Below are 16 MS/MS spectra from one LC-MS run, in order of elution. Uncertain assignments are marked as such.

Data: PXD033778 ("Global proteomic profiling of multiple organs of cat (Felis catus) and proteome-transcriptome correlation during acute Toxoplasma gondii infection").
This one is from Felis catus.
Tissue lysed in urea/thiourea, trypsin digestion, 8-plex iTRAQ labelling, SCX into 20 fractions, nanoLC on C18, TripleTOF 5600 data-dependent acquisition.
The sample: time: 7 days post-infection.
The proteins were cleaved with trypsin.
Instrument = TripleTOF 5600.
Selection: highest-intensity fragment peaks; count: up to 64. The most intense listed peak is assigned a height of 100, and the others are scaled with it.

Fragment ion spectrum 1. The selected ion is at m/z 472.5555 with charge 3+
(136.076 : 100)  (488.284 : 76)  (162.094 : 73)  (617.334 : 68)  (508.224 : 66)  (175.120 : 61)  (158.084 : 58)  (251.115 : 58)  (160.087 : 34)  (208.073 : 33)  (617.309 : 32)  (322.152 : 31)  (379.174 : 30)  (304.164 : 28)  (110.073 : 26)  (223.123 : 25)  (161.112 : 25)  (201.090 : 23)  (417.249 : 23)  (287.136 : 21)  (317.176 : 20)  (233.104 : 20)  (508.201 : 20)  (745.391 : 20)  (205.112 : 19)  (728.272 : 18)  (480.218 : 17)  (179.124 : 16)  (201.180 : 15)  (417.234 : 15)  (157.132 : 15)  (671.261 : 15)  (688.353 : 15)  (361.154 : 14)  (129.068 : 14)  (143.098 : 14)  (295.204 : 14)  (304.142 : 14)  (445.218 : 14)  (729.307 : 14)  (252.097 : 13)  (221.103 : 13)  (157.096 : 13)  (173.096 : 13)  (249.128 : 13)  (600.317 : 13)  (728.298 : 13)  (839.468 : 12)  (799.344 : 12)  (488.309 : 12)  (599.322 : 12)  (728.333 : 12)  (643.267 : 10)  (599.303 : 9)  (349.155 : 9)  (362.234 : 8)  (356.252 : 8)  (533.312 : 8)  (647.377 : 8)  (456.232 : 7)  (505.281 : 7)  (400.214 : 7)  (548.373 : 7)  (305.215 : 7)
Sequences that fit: no reliable match
Neutral mass: 1414.645 Da

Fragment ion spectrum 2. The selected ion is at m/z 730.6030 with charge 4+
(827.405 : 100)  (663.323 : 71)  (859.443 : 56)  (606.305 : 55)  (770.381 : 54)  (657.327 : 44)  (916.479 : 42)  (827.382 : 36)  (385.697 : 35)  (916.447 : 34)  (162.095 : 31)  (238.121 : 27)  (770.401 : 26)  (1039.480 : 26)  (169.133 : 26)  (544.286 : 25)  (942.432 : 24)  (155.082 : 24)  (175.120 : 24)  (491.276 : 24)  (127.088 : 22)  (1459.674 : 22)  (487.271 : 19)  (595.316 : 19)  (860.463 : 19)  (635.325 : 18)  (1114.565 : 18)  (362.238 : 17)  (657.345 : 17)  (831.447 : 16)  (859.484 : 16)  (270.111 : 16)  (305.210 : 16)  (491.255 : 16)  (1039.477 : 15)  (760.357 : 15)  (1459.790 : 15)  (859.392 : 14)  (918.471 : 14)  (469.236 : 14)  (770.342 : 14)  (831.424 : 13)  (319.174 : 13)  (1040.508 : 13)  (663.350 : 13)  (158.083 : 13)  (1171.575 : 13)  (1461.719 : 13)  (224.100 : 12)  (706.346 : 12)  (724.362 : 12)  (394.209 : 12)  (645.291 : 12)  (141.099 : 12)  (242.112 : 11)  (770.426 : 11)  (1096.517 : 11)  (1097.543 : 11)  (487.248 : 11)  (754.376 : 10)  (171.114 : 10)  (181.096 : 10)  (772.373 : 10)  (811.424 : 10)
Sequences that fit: unknown
Neutral mass: 2918.383 Da

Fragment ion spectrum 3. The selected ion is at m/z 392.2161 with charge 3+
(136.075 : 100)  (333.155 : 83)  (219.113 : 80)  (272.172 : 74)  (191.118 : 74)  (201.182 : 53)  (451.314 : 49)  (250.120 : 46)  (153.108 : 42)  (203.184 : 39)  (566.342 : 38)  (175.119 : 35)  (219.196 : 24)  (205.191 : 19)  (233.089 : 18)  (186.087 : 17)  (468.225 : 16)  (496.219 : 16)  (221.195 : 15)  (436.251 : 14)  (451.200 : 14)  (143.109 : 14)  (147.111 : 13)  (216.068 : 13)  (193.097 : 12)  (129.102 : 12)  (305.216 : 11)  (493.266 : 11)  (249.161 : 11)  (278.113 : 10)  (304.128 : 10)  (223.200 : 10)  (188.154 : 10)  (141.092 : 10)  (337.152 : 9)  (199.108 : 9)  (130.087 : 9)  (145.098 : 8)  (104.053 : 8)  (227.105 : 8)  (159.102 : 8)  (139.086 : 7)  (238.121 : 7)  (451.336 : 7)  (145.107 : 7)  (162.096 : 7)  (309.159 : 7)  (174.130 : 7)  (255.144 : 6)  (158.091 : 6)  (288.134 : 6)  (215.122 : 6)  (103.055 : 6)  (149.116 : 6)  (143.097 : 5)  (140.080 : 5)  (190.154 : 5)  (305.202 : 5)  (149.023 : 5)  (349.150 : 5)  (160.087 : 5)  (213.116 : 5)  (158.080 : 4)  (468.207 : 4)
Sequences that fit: unassigned
Neutral mass: 1173.626 Da

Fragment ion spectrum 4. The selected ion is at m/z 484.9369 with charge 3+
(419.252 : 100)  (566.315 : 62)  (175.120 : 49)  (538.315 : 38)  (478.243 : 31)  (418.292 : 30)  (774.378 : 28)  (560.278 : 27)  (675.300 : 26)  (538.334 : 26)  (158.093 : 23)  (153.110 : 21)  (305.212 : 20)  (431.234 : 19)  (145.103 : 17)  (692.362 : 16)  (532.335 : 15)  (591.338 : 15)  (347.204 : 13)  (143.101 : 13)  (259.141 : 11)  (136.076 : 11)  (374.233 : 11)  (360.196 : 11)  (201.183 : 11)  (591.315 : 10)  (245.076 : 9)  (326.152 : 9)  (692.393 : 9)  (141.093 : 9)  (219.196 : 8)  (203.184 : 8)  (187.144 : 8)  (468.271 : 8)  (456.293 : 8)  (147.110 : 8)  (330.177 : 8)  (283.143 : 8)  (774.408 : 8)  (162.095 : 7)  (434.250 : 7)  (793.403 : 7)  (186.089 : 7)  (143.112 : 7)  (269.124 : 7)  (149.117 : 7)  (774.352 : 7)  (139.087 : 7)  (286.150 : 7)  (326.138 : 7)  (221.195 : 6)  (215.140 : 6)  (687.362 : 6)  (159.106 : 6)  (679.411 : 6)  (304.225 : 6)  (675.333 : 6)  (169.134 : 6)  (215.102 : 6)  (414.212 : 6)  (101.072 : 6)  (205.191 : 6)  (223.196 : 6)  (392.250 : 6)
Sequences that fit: no reliable match
Neutral mass: 1451.789 Da

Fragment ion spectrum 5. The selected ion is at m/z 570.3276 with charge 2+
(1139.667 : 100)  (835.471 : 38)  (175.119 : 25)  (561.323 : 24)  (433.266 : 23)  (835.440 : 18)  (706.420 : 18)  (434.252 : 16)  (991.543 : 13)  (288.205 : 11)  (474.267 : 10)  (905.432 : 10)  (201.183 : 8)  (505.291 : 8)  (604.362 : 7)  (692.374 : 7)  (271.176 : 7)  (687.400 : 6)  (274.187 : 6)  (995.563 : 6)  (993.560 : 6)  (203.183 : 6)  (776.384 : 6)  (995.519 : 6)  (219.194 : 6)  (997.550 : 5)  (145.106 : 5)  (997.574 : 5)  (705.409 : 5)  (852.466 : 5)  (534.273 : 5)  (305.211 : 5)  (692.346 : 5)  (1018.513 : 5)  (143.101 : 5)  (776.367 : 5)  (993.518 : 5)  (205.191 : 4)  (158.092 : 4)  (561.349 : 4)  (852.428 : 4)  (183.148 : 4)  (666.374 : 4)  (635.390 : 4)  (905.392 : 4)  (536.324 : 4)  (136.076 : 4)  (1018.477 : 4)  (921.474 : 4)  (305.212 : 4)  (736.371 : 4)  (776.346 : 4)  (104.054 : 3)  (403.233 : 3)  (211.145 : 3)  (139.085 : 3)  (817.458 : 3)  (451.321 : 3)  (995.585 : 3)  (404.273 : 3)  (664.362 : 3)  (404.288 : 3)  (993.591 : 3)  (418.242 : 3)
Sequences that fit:
* (itraq8)-QGAGFSLR [long shot]
Neutral mass: 1138.641 Da
Annotation:
- 158.092: y1-NH3
- 175.119: y1
- 271.176: y2-NH3
- 288.205: y2
- 305.212: cleaved tag
- 433.266: b1
- 561.323: b3
- 835.440: b6-NH3
- 852.466: b6

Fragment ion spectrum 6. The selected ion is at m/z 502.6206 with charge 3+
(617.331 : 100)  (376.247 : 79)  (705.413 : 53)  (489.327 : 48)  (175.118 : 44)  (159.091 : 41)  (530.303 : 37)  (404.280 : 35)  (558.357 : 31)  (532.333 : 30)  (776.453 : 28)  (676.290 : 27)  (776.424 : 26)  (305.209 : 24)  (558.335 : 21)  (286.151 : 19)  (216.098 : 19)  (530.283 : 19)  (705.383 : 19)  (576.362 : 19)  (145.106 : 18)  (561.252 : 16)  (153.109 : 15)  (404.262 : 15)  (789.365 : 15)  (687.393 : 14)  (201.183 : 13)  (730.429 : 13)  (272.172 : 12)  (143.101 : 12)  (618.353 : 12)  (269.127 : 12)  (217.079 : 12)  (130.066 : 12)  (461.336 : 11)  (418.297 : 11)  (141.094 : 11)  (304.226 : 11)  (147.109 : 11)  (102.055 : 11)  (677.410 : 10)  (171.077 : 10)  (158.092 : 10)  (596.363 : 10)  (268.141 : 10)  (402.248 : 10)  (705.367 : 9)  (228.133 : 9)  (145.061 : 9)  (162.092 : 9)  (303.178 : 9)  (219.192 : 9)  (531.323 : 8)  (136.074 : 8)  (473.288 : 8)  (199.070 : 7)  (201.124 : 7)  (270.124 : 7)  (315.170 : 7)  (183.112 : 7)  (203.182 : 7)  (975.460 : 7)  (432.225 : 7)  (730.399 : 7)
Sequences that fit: no confident match
Neutral mass: 1504.840 Da

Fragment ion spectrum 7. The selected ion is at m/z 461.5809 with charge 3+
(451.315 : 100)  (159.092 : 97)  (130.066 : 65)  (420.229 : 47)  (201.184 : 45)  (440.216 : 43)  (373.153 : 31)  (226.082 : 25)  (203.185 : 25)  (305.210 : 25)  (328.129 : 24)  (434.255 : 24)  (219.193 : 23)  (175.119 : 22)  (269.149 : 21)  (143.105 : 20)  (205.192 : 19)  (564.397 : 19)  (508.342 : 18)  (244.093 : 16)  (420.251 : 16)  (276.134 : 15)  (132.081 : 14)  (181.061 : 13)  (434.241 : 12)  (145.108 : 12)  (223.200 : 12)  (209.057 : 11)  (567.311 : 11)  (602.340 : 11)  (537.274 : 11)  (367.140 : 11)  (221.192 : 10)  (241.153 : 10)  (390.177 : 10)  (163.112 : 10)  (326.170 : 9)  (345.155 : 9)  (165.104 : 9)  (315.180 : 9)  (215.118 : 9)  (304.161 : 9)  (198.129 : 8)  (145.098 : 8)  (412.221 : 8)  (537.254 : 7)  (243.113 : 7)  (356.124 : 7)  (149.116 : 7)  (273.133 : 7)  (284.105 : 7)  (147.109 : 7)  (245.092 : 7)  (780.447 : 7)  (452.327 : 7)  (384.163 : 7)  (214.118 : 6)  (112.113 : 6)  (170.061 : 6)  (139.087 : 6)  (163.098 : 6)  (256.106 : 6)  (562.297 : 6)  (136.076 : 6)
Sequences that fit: no confident match
Neutral mass: 1381.721 Da

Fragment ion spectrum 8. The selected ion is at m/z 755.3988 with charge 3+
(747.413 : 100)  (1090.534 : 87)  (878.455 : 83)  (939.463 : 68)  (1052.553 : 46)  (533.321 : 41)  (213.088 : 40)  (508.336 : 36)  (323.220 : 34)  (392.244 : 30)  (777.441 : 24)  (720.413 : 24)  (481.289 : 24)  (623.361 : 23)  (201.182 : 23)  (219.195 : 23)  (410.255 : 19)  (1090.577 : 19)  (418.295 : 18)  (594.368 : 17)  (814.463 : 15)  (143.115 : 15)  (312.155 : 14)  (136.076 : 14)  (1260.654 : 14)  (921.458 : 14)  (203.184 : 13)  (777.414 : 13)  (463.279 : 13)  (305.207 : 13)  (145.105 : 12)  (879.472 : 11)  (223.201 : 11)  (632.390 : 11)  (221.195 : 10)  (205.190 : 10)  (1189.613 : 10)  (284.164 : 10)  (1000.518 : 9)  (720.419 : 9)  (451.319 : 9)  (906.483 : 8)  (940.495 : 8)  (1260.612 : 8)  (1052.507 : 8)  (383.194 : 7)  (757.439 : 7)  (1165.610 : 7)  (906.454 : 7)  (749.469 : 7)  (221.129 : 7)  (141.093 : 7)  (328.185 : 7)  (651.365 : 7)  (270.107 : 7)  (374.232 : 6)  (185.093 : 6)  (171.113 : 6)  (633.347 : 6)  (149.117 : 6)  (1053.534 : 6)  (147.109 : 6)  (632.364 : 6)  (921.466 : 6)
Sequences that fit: no confident match
Neutral mass: 2263.175 Da

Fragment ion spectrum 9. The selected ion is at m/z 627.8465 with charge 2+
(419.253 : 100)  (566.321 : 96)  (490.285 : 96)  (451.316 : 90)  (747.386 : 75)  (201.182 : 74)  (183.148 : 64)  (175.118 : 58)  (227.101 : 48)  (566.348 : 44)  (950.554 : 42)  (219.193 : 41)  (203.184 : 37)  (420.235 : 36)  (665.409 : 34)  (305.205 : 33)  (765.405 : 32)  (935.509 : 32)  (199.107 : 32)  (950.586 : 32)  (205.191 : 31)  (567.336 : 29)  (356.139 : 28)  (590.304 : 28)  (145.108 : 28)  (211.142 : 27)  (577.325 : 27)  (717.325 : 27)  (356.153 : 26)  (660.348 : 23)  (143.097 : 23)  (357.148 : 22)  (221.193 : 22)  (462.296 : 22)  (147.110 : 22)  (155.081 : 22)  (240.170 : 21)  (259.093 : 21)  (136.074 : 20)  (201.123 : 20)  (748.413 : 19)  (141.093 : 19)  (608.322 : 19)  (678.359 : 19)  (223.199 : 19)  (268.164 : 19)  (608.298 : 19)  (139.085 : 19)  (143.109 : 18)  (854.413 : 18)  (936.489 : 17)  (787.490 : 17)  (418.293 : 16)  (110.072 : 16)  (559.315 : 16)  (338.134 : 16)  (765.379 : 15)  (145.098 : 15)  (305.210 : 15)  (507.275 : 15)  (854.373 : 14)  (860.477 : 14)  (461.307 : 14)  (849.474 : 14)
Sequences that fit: not identified
Neutral mass: 1253.678 Da

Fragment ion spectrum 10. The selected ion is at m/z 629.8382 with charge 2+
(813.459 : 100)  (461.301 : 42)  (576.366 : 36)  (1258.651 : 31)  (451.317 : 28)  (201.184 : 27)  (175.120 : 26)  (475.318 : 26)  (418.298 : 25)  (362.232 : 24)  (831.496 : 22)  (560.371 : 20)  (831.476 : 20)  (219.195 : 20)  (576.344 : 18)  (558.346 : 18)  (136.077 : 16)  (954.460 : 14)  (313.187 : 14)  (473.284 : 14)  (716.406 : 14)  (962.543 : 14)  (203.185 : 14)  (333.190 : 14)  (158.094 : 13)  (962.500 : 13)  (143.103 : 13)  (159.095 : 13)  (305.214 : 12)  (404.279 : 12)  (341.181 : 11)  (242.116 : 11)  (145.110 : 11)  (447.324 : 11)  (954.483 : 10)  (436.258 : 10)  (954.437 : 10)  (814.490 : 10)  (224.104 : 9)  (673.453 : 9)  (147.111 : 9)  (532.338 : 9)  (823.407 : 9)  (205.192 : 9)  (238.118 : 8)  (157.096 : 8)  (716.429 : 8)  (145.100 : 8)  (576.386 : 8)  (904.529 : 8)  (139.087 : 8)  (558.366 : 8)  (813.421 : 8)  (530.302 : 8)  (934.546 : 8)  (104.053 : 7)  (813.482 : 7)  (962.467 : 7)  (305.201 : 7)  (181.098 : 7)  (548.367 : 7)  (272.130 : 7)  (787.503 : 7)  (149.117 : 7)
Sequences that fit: no confident match
Neutral mass: 1257.662 Da

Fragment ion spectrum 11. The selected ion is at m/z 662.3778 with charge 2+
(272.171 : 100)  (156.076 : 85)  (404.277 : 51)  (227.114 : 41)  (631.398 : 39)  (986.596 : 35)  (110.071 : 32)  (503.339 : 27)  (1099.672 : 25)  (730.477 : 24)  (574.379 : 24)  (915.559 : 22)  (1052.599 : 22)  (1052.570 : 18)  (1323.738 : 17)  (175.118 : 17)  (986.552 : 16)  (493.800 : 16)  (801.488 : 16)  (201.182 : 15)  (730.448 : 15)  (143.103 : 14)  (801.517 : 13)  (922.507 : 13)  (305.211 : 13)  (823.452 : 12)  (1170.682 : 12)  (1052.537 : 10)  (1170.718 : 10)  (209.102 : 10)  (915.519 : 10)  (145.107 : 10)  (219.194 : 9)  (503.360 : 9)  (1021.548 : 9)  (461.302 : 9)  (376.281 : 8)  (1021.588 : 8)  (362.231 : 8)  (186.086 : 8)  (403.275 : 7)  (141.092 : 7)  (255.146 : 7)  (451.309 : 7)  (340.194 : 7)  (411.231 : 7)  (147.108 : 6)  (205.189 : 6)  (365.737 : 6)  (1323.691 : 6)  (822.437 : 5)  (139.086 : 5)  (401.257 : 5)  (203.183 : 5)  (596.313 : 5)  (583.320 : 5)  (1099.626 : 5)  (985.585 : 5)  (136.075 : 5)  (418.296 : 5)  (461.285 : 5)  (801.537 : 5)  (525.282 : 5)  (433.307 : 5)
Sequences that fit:
* (itraq8)-GVLSYLDPR [toss-up]
Neutral mass: 1322.741 Da
Annotation:
- 136.075: imm. Y
- 175.118: y1
- 255.146: y2-NH3
- 272.171: y2
- 305.211: cleaved tag
- 362.231: b1
- 433.307: a2
- 461.302: b2
- 574.379: b3
- 1052.599: b7

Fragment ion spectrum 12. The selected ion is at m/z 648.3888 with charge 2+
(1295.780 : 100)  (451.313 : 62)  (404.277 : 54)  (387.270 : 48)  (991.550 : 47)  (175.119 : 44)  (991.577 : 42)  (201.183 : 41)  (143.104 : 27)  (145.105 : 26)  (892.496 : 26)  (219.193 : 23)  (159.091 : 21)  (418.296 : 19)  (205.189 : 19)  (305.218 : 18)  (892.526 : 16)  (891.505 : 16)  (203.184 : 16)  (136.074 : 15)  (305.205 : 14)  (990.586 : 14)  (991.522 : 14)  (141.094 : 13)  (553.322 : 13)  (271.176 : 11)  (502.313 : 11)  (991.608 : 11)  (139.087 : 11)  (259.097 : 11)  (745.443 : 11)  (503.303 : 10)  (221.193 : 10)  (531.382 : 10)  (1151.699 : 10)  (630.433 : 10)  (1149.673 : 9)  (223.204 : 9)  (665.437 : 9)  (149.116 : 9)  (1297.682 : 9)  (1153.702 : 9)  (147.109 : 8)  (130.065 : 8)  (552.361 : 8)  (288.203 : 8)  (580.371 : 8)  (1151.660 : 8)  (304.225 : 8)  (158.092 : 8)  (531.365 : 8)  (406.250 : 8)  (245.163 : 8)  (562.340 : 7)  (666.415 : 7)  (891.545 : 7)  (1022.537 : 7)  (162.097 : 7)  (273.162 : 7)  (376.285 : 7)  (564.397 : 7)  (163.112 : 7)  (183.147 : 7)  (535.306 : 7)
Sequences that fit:
* (itraq8)-VAYDRVIR [toss-up]
Neutral mass: 1294.763 Da
Annotation:
- 136.074: imm. Y
- 158.092: y1-NH3
- 175.119: y1
- 271.176: y2-NH3
- 288.203: y2
- 376.285: a1
- 387.270: y3
- 404.277: b1
- 891.505: b5-H2O
- 892.496: y7
- 991.550: b6-NH3

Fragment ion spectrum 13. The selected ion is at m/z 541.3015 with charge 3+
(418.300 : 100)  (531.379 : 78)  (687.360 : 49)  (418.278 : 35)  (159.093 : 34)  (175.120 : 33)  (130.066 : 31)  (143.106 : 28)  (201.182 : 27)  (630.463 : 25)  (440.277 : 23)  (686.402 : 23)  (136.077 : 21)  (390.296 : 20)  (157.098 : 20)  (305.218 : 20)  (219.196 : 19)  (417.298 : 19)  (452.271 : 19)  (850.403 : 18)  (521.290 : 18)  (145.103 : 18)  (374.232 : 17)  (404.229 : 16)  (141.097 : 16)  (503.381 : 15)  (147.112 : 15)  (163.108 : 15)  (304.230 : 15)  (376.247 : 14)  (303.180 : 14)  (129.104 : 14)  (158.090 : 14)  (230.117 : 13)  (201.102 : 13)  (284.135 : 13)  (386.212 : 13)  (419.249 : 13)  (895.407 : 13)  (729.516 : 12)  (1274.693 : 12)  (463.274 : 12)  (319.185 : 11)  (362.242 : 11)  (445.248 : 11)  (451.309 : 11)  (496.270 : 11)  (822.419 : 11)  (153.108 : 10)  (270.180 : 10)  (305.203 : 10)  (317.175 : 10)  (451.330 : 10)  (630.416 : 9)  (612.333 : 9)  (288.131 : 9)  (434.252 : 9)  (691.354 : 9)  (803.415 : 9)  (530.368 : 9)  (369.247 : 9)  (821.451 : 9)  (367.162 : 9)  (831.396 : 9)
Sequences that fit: unassigned
Neutral mass: 1620.883 Da

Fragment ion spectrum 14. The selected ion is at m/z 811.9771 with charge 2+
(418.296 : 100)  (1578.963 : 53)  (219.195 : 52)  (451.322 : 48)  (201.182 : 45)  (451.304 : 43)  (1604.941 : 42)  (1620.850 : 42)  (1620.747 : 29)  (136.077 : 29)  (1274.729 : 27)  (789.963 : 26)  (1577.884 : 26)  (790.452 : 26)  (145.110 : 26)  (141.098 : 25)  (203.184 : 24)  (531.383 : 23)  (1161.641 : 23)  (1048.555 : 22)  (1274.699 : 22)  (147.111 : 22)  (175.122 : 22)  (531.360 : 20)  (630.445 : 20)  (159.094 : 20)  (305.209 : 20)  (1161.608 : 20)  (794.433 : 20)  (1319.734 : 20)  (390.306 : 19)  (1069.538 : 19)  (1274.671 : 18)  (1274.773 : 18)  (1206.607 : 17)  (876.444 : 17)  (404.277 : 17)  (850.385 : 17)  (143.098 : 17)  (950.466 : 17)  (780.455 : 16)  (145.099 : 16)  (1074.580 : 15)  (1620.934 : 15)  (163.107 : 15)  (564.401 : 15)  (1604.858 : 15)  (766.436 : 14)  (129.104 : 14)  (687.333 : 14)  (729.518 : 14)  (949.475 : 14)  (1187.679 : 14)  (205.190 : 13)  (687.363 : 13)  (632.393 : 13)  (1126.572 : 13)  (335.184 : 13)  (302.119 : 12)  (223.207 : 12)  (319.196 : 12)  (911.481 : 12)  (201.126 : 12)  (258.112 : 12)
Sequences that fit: not identified
Neutral mass: 1621.940 Da

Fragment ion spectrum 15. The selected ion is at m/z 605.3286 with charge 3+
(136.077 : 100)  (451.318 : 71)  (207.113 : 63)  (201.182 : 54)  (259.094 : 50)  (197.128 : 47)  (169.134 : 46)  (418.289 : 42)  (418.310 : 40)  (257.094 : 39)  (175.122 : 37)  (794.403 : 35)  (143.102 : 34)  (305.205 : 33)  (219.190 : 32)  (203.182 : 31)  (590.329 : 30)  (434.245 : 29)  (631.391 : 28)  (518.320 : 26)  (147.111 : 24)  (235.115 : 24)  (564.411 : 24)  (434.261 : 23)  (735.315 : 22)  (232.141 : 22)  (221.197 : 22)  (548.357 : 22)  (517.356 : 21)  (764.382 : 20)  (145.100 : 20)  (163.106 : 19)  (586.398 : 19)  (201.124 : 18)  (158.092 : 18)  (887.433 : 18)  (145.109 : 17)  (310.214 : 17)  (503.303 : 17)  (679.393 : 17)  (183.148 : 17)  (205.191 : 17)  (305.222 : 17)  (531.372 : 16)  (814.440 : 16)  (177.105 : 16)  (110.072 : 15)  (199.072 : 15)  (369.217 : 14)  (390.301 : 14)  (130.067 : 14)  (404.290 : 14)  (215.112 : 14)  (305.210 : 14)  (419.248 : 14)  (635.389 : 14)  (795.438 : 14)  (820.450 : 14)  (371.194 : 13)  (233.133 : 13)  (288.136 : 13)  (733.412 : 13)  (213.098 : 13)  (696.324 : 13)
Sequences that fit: no confident match
Neutral mass: 1812.964 Da

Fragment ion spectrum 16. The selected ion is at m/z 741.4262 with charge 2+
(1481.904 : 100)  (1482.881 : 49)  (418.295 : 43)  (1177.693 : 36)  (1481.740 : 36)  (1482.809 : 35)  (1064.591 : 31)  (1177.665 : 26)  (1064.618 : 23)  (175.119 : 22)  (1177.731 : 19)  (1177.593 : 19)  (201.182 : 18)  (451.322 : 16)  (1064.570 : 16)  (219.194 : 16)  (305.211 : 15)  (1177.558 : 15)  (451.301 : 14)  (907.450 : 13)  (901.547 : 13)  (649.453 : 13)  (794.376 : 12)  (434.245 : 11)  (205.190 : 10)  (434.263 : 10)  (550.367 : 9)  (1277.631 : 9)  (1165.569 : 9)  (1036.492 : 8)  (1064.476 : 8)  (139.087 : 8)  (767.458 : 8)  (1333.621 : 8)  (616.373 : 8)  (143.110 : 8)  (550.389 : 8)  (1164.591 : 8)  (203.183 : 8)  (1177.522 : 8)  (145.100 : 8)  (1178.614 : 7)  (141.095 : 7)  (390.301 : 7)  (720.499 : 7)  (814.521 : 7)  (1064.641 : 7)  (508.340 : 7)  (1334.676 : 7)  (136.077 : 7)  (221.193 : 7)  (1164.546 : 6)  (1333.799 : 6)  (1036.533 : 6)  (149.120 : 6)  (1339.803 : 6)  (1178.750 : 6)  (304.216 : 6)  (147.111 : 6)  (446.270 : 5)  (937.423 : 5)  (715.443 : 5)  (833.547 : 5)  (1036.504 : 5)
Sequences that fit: unknown
Neutral mass: 1480.838 Da